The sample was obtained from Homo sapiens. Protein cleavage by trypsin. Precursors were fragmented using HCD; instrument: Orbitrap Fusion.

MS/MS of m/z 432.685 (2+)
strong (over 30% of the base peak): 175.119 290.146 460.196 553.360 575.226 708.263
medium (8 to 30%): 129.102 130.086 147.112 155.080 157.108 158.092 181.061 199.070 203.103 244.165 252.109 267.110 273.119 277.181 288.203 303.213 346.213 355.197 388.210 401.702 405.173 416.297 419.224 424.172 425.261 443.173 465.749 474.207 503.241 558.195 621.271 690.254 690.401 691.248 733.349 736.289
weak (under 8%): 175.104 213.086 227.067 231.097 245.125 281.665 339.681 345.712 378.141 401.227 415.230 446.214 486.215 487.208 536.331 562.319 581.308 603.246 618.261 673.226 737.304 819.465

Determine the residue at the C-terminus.
Arginine [R].

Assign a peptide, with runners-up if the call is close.
RGMDDDR (98%)

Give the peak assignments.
{"157.108": "y1-H2O", "158.092": "y1-NH3", "175.119": "y1", "273.119": "y2-NH3", "290.146": "y2", "405.173": "y3", "424.172": "prec-NH3 2+", "443.173": "b4-NH3", "460.196": "b4", "558.195": "b5-NH3", "575.226": "b5", "673.226": "b6-NH3", "690.254": "b6", "708.263": "y6"}

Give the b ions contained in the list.
b4, b5 and b6.

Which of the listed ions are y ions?
y1, y2, y3 and y6.

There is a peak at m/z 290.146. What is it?
m/z 290.146 represents y2, namely the last 2 residues (DR), charge 1+.